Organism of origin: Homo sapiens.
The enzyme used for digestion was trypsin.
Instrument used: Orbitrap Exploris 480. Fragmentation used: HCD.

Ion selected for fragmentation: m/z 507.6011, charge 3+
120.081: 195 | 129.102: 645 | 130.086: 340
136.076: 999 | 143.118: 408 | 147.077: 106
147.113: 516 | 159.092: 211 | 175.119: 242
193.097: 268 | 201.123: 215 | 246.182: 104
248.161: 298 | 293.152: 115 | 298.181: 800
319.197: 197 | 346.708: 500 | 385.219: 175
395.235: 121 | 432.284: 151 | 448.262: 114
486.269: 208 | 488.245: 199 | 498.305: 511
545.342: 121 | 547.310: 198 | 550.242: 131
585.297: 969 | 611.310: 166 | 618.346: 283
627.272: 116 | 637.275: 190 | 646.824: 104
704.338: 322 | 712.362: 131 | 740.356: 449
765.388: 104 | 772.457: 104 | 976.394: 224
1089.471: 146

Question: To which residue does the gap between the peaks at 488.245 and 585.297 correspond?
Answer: Observed difference: 97.052. Matching residue: proline (P). Residue mass: 97.053.

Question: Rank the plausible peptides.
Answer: DIRLPPPM(+15.99)PPSER [99%]

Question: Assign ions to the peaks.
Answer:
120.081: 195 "unknown" | 129.102: 645 "unknown" | 130.086: 340 "unknown"
136.076: 999 "unknown" | 143.118: 408 "unknown" | 147.077: 106 "unknown"
147.113: 516 "unknown" | 159.092: 211 "unknown" | 175.119: 242 "y1"
193.097: 268 "unknown" | 201.123: 215 "a2" | 246.182: 104 "unknown"
248.161: 298 "unknown" | 293.152: 115 "y5^2" | 298.181: 800 "b5^2"
319.197: 197 "unknown" | 346.708: 500 "b6^2" | 385.219: 175 "b3"
395.235: 121 "b7^2" | 432.284: 151 "unknown" | 448.262: 114 "unknown"
486.269: 208 "prec-CH4SO^3" | 488.245: 199 "y4" | 498.305: 511 "b4"
545.342: 121 "unknown" | 547.310: 198 "unknown" | 550.242: 131 "unknown"
585.297: 969 "y5" | 611.310: 166 "unknown" | 618.346: 283 "unknown"
627.272: 116 "unknown" | 637.275: 190 "unknown" | 646.824: 104 "unknown"
704.338: 322 "unknown" | 712.362: 131 "unknown" | 740.356: 449 "unknown"
765.388: 104 "y7-CH4SO" | 772.457: 104 "unknown" | 976.394: 224 "unknown"
1089.471: 146 "unknown"

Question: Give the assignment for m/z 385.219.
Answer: The ion b3 accounts for m/z 385.219: the first 3 residues (DIR), charge 1+.

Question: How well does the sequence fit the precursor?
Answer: From the calculated m/z, 507.6012, an error of -0.1 ppm follows.

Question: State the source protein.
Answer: Calcium homeostasis endoplasmic reticulum protein (CHERP, Q8IWX8), residues 673 to 685.